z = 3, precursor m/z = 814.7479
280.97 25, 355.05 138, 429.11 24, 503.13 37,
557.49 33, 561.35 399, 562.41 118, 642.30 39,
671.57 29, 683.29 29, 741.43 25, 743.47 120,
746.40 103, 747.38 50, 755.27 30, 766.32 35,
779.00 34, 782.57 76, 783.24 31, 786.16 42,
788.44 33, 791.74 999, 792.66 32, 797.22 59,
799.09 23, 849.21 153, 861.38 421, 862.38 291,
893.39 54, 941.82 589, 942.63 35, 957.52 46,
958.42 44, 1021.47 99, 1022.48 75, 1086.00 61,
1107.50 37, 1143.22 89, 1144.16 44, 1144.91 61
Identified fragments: y4 at 561.35; y8 at 957.52; y9++ +R at 557.49; y15++ at 849.21; b5 at 746.40; b6 +D at 861.38; b12++ at 743.47; b16++ at 941.82; y14++ or b13++ at 791.74; y4 isotope at 562.41; b5 isotope at 747.38; b6 isotope at 862.38
Proposed peptides: {"[TMT6plex]-GSQEDDPAATQRPPSN[Deamidated]GGAK[TMT6plex]": "very likely"}
PTMs: a TMT 6/10/11-plex tag on the N-terminus, deamidation on N16 and a TMT 6/10/11-plex tag on K20
Chemical formula: C95[13C]8H166N28[15N]2O38
Calculated monoisotopic mass: 2441.2188 Da
Error: +1.2 ppm
Share of listed intensity explained: 71%
Cleavages seen: 5 of 19
Protein: Transcription factor 20 (TCF20, Q9UGU0)
Protein positions: 626-645
Observed mass: 2441.222 Da
Order taken from the database: G1-D5, P7-Q11, P13-N16, G17-K20

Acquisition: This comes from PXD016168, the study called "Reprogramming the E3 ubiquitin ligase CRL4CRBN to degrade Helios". Derived from Homo sapiens. Peptides were generated by digestion with trypsin. Instrument = Orbitrap Fusion Lumos; fragmentation = CID. Fragment m/z values are accurate only to about 0.5.